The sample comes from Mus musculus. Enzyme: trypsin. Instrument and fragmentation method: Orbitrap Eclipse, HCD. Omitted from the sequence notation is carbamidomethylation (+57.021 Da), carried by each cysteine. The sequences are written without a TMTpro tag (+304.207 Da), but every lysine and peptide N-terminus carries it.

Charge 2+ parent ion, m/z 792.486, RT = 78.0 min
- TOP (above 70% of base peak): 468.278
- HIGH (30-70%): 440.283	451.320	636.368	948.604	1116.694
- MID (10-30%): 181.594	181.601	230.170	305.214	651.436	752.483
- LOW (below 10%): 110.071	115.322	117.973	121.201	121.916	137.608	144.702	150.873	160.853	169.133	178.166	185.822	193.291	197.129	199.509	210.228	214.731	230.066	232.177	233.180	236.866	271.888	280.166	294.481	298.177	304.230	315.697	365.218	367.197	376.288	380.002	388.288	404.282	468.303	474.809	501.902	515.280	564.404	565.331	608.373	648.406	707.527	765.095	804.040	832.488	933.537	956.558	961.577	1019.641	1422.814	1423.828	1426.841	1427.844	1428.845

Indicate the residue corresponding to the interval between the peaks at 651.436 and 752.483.
The gap equals 101.047 and corresponds to threonine (T), which has a residue mass of 101.048.

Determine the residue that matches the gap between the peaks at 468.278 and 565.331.
Subtraction gives 97.053, which matches the residue mass of proline (P) (97.053).

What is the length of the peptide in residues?
Residues: 9.

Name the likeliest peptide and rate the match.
{"YPAPVTSLK": "secure, 99%"}

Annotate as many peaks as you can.
468.278 (b1) | 440.283 (a1) | 1116.694 (y8) | 948.604 (y6) | 451.320 (y1) | 636.368 (b3) | 305.214 (whole tag) | 752.483 (y4) | 651.436 (y3) | 832.488 (b5) | 608.373 (a3) | 565.331 (b2) | 564.404 (y2) | 365.218 (internal PAPV) | 1019.641 (y7) | 197.129 (internal PV) | 169.133 (internal PV-CO) | 933.537 (b6) | 298.177 (internal PVT) | 280.166 (internal PVT-H2O) | 474.809 (y6^2)

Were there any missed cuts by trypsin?
Missed cleavages: none.

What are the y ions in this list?
y1, y2, y3, y4, y6, y7 and y8.

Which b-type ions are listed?
b1, b2, b3, b5 and b6.

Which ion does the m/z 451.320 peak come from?
At m/z 451.320: y1, corresponding to the last residue (K), charge 1+.